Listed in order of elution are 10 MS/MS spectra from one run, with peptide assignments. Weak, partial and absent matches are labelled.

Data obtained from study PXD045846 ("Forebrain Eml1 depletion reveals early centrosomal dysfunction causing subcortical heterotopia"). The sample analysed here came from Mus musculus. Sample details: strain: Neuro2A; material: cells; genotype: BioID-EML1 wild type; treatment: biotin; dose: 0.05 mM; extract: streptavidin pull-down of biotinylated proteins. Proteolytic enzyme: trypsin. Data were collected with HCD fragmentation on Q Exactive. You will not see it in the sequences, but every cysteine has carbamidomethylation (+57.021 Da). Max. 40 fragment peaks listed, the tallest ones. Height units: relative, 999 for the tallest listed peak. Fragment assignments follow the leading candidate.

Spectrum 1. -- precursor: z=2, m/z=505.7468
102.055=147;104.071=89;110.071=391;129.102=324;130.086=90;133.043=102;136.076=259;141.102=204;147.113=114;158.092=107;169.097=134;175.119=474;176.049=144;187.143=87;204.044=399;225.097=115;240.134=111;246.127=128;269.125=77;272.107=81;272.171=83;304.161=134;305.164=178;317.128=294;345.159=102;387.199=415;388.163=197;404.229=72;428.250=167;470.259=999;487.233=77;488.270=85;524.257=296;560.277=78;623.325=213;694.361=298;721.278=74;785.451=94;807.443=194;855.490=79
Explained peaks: no ion series assigned
Candidates, best first: no reliable match

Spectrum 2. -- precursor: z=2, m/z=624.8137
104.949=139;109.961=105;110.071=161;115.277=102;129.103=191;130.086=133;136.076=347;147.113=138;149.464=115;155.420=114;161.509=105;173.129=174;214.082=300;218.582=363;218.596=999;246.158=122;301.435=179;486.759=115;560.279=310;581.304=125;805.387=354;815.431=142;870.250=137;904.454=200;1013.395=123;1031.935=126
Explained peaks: no ion series assigned
Candidates, best first: not identified

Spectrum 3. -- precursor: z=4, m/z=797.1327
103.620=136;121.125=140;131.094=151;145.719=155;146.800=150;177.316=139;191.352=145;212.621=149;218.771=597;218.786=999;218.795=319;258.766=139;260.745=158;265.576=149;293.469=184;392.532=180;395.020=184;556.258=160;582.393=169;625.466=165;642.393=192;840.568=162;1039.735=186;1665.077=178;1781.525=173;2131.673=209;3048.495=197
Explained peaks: no ion series assigned
Candidates, best first: no confident match

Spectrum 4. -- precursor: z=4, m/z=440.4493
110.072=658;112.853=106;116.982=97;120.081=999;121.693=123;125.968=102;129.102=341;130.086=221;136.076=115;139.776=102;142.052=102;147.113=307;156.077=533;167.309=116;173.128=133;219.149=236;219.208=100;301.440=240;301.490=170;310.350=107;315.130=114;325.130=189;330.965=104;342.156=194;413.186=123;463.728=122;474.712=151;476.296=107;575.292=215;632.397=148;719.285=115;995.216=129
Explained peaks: no ion series assigned
Candidates, best first: not identified

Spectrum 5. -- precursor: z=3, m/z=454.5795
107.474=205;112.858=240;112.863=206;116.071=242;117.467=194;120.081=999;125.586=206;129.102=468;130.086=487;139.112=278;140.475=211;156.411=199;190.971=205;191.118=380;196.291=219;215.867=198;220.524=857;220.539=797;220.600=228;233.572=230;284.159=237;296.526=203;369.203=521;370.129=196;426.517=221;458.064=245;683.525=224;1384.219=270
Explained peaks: no ion series assigned
Candidates, best first: no reliable match

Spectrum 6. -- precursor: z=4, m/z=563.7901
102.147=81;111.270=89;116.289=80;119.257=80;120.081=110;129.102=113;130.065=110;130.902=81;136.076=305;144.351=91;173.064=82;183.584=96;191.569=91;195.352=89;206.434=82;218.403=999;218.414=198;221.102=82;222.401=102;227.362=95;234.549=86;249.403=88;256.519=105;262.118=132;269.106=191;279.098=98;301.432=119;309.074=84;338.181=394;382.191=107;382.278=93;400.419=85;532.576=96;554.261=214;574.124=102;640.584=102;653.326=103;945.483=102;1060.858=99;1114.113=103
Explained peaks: 338.181 = y2, 136.076 = Y immonium, 554.261 = y4, 269.106 = b2, 382.191 = b3, 653.326 = y5
Candidates, best first: {"MHLYLGAAKVEVGTEVTDYR": "90%"}
Modifications: none; Molecular formula: C100H158N26O31S; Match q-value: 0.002

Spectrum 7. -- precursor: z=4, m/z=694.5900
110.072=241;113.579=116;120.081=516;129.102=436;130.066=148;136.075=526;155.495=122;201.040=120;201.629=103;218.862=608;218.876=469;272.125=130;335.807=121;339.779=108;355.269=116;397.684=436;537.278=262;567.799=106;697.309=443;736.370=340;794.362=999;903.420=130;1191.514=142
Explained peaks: 794.362 = y6, 136.075 = Y immonium, 120.081 = F immonium, 697.309 = y5, 397.684 = y6++, 736.370 = b13++, 537.278 = y4, 110.072 = H immonium, 1191.514 = y9, 903.420 = b8, 355.269 = b3
Candidates, best first: {"KLLCTGDDFGKVHLFSYPCSQFR": "90%"}
Modifications: only the fixed ones; Molecular formula: C125H187N33O35S2; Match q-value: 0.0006

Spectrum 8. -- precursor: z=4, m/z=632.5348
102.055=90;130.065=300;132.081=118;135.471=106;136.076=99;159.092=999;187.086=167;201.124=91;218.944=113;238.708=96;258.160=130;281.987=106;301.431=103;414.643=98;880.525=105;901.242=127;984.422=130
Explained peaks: no ion series assigned
Candidates, best first: no peptide assigned

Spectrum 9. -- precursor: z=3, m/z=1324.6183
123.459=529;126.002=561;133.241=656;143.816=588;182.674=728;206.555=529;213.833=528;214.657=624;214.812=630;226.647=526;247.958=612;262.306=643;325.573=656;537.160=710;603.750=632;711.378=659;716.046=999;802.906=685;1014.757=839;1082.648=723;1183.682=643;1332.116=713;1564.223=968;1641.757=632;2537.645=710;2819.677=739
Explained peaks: no ion series assigned
Candidates, best first: no peptide assigned

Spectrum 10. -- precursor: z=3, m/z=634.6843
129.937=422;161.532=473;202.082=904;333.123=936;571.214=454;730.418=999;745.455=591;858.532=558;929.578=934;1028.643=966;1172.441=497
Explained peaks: 730.418 = y13++, 1028.643 = y9, 333.123 = SNM internal, 929.578 = y8, 202.082 = SN internal, 745.455 = y6, 858.532 = y7
Candidates, best first: {"EEAISNMVVALKELSIR": "90%"}
Modifications: none; Molecular formula: C82H144N22O27S; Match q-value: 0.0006